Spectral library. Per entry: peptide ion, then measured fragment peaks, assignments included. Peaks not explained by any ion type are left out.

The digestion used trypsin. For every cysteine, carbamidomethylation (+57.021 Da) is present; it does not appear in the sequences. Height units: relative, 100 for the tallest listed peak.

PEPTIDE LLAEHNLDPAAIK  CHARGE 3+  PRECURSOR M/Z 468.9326
peak 84.082 / 18 = Imm-K-NH3
peak 86.096 / 100 = Imm-L/I
peak 110.072 / 27 = Imm-H
peak 129.100 / 11 = y1-H2O+
peak 130.089 / 18 = y1-NH3+
peak 147.111 / 20 = y1+
peak 169.096 / 20 = internal PA
peak 199.179 / 35 = a2+
peak 227.175 / 10 = b2+
peak 240.133 / 36 = internal PAA
peak 249.093 / 13 = internal EH-H2O
peak 252.107 / 24 = internal HN
peak 260.199 / 25 = y2+
peak 267.110 / 10 = internal EH
peak 284.119 / 8 = internal DPA
peak 320.136 / 11 = internal AEH-H2O
peak 331.233 / 12 = y3+
peak 338.146 / 24 = internal AEH
peak 353.213 / 7 = internal PAAI
peak 355.167 / 10 = internal DPAA
peak 452.189 / 15 = internal AEHN
peak 499.325 / 57 = y5+
peak 841.479 / 10 = y8+
Confidence: very strong